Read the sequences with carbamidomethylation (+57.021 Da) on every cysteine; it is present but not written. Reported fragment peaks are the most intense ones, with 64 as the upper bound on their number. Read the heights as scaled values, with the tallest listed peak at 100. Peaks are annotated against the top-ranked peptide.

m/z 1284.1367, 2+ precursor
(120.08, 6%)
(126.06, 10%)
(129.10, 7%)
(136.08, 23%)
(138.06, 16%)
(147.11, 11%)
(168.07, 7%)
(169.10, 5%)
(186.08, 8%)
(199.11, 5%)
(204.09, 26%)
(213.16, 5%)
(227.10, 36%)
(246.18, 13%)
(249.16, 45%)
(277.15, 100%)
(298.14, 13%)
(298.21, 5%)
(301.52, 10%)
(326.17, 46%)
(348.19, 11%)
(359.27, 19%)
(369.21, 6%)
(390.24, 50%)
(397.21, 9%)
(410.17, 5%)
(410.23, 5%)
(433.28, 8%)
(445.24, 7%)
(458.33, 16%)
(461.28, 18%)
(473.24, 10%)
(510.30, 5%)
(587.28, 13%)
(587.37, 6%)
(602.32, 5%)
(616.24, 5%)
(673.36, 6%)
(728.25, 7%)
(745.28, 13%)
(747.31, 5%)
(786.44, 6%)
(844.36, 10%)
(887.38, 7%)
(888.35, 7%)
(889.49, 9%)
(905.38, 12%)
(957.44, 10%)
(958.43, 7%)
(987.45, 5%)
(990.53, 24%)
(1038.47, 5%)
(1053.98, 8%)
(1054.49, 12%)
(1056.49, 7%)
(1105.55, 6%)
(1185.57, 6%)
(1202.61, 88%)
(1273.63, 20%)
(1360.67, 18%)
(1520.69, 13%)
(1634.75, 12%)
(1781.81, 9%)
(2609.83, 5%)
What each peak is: 147.11 -> y1 +K; 246.18 -> y2 +V; 359.27 -> y3 +L; 458.33 -> y4 +V; 587.37 -> y5 +E; 889.49 -> y8 +GNM; 990.53 -> y9 +T; 1105.55 -> y10 +D; 1202.61 -> y11 +P; 1273.63 -> y12 +A; 1360.67 -> y13 +S; 1520.69 -> y14 +C; 1634.75 -> y15 +N; 1781.81 -> y16 +F; 1053.98 -> y19²⁺ +PEV; 277.15 -> b2 +YL; 390.24 -> b3 +I; 461.28 -> b4 +A; 786.44 -> b7 +PEV; 129.10 -> y1-H2O; 1185.57 -> y11-NH3; 249.16 -> a2; 433.28 -> a4; 169.10 -> AP internal; 199.11 -> PE-CO internal; 213.16 -> VL internal; 227.10 -> PE internal; 298.14 -> APE internal; 298.21 -> LIA internal; 326.17 -> PEV internal; 397.21 -> APEV internal; 473.24 -> PEVF internal; 587.28 -> PEVFN internal; 747.31 -> PEVFNC internal; 120.08 -> F immonium; 136.08 -> Y immonium
Ranking: {"YLIAPEVFNCSAPDTGNMEVLVK": "highly likely, 90%"}
Modified residues: only the fixed ones
Error: +5.5 ppm
Explained intensity: 74%
Bonds covered: 17 of 22
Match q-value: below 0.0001
From protein: Acyl-CoA dehydrogenase (DPMN_187919, A0A9D4DPW6)
Location: 102-124
Neutral mass: 2566.259 Da
Residues whose order the peaks leave open: Y1-L2, P5-V7, G16-M18

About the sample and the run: The biological material was derived from Dreissena rostriformis bugensis. Experimental condition: material: digestive gland. Digested with trypsin. Tandem mass spectra were obtained on Q Exactive HF-X.